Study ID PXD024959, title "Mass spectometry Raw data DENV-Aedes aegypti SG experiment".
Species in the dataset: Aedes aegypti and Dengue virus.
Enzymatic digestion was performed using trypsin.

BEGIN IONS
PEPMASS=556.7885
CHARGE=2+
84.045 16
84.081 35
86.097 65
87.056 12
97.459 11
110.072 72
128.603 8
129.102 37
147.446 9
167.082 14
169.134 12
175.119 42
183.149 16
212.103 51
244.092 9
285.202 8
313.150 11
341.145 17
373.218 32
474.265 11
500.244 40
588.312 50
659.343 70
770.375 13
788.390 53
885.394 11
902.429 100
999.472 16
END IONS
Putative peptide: LPNEANTPTR
Reliability: firm, 99%
Modifications: none | Elemental formula: C46H77N15O17 | Monoisotopic mass: 1111.5622 Da | Precursor mass error: +0.2 ppm | Explained intensity: 76% | Precursor neutral mass: 1111.562 Da | Residues whose order the peaks leave open: P8-T9
Annotation:
y8: 902.429
y6: 659.343
imm. L/I: 86.097
y7: 788.390
PN internal: 212.103
y5: 588.312
y1: 175.119
y9²⁺: 500.244
y3: 373.218
PNE internal: 341.145
imm. E-H2O: 84.045
a2: 183.149
y9: 999.472
y7-H2O: 770.375
imm. N: 87.056
y4: 474.265
NTP internal: 313.150
y8-NH3: 885.394
NE internal: 244.092